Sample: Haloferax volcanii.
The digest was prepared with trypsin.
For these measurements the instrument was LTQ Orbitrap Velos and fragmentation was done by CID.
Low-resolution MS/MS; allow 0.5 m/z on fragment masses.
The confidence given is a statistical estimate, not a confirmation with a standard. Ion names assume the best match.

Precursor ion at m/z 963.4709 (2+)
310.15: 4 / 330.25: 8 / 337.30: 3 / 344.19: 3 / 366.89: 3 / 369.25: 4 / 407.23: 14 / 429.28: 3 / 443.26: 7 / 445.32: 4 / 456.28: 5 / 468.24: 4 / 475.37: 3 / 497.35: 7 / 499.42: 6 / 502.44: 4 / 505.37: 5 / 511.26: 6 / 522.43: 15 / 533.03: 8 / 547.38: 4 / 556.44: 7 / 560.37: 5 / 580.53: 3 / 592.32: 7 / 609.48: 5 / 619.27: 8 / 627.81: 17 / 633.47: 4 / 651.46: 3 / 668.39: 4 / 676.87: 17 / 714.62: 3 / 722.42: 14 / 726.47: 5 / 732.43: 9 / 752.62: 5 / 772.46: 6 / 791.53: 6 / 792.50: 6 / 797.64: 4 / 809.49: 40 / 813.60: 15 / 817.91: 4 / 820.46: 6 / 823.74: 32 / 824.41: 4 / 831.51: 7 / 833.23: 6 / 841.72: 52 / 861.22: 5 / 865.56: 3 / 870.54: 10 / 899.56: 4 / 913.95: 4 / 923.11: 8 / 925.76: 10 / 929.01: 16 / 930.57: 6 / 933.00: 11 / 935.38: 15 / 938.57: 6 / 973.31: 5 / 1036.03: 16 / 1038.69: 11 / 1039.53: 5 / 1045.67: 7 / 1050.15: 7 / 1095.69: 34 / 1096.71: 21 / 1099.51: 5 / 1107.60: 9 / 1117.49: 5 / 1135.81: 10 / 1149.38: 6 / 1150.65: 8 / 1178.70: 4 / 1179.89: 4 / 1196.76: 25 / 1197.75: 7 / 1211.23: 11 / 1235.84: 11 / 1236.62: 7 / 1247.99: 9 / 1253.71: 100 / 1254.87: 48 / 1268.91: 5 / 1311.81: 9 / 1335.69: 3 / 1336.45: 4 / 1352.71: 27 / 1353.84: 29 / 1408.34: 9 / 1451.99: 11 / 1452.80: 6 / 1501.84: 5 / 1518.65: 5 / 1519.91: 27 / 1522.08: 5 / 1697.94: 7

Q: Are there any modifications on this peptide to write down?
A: No modifications to list.

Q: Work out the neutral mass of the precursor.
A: The m/z less the proton mass (1.00728), all multiplied by 2, is 1924.927 Da.

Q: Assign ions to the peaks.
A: y3 +MTR (407.23); y4 +D (522.43); y5 +E (651.46); y6 +A (722.42); y7 +S (809.49); y9 +TK (1038.69); y10 +G (1095.69); y11 +T (1196.76); y12 +G (1253.71); y13 +V (1352.71); y13^2+ (676.87); y14 +V (1451.99); y16^2+ +TE (841.72); b4 (475.37); b8 (831.51); b15 (1519.91); y4-NH3 (505.37); y5-H2O (633.47); y7-H2O (791.53); y11-H2O (1178.70); y13-NH3 (1335.69); b5-H2O (556.44); b8-H2O (813.60); b9-H2O (870.54); b15-H2O (1501.84); y9 13C (1039.53); y10 13C (1096.71); y11 13C (1197.75); y12 13C (1254.87); y14 13C (1452.80)

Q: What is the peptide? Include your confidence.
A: LMTEVVGTGTKSAEDMTR - 99%

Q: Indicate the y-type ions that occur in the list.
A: y3, y4, y5, y6, y7, y9, y10, y11, y12, y13, y14 and y16.

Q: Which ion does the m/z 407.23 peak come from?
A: Assignment for m/z 407.23: y3, i.e. the last 3 residues (MTR), charge 1+.